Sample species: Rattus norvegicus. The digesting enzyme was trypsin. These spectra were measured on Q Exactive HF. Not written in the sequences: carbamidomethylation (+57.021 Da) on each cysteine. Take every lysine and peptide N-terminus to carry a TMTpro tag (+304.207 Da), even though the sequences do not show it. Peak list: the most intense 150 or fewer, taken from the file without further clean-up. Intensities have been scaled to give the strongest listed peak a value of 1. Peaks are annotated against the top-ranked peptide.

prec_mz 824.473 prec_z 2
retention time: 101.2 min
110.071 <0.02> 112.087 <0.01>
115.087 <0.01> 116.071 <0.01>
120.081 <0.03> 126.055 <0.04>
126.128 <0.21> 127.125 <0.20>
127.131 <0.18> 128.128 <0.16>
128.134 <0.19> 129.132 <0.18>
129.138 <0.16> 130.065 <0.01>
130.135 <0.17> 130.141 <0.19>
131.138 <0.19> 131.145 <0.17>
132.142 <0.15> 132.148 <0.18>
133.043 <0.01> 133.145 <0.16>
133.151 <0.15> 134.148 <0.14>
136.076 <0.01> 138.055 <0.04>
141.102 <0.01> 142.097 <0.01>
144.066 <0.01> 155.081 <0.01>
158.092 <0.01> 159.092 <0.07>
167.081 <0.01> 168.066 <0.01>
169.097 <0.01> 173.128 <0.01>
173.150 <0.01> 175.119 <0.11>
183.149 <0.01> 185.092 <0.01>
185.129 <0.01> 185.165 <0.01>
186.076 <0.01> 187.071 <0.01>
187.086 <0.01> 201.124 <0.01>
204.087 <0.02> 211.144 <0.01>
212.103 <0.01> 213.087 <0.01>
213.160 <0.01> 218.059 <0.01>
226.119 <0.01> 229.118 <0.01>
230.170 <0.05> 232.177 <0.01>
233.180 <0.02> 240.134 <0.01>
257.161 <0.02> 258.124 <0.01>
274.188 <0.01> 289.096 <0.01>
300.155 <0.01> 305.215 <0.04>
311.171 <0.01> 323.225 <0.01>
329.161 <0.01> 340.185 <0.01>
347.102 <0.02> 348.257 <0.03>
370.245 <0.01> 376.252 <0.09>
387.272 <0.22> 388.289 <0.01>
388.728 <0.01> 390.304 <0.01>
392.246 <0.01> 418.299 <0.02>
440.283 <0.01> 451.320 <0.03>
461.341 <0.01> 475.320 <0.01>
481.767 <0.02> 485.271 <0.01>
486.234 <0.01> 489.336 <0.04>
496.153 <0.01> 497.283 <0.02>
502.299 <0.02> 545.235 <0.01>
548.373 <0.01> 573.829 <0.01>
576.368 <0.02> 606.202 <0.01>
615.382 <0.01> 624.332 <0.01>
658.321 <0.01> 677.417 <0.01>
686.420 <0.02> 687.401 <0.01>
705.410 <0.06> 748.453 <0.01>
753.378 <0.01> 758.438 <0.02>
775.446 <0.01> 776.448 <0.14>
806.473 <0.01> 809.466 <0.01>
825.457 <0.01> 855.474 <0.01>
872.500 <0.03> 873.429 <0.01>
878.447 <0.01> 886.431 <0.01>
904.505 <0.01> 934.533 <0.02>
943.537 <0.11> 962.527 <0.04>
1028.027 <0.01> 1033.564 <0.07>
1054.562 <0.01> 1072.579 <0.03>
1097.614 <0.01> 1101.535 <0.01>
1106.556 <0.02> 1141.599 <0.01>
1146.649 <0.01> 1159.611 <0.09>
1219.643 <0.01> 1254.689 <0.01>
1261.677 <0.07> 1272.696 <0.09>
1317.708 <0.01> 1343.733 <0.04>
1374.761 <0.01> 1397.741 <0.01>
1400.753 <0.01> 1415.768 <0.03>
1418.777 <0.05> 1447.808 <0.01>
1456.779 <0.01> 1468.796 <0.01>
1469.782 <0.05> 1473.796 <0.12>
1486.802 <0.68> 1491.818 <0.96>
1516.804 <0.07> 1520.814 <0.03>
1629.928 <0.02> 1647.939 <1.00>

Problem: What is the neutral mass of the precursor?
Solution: Take the m/z, subtract 1.00728, multiply what remains by 2, and you get 1646.931 Da.

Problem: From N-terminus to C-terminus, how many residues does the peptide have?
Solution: 12 residues in total.

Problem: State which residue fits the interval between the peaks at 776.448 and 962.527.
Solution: A difference of 186.079 is observed; it matches tryptophan (W), residue mass 186.079.

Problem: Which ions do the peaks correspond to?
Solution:
- imm R-NH3, 112.087
- reporter ion, 126.128
- reporter ion, 127.125
- reporter ion, 127.131
- reporter ion, 128.128
- reporter ion, 128.134
- reporter ion, 129.132
- reporter ion, 129.138
- reporter ion, 130.135
- reporter ion, 130.141
- reporter ion, 131.138
- reporter ion, 131.145
- reporter ion, 132.142
- reporter ion, 132.148
- reporter ion, 133.145
- reporter ion, 133.151
- reporter ion, 134.148
- y1-NH3, 158.092
- imm W, 159.092
- y1, 175.119
- y2-NH3, 257.161
- y2, 274.188
- internal ALD, 300.155
- whole tag, 305.215
- internal AWA, 329.161
- a1, 348.257
- y3-NH3, 370.245
- b1, 376.252
- y3, 387.272
- a2, 461.341
- y4-NH3, 485.271
- internal WALD, 486.234
- b2, 489.336
- y4, 502.299
- a3, 548.373
- b3, 576.368
- y5, 615.382
- a4, 677.417
- y6, 686.420
- b4-H2O, 687.401
- b4, 705.410
- a5, 748.453
- b5-H2O, 758.438
- b5, 776.448
- y7-NH3, 855.474
- y7, 872.500
- a6, 934.533
- y8, 943.537
- b6, 962.527
- b7, 1033.564
- y9-H2O, 1054.562
- y9, 1072.579
- y10-H2O, 1141.599
- b8, 1146.649
- y10, 1159.611
- y11-H2O, 1254.689
- b9, 1261.677
- y11, 1272.696
- b10, 1374.761
- precursor, 1647.939

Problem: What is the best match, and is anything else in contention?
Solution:
1. ALSEAWALDLVR: high, 99%

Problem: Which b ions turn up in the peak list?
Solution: b1, b2, b3, b4, b5, b6, b7, b8, b9 and b10.

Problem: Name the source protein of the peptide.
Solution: Adenylyltransferase and sulfurtransferase MOCS3 (Mocs3, A0ABK0L1R3), residues 252 to 263.

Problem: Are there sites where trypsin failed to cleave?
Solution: None present.

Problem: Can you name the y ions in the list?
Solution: y1, y2, y3, y4, y5, y6, y7, y8, y9, y10 and y11.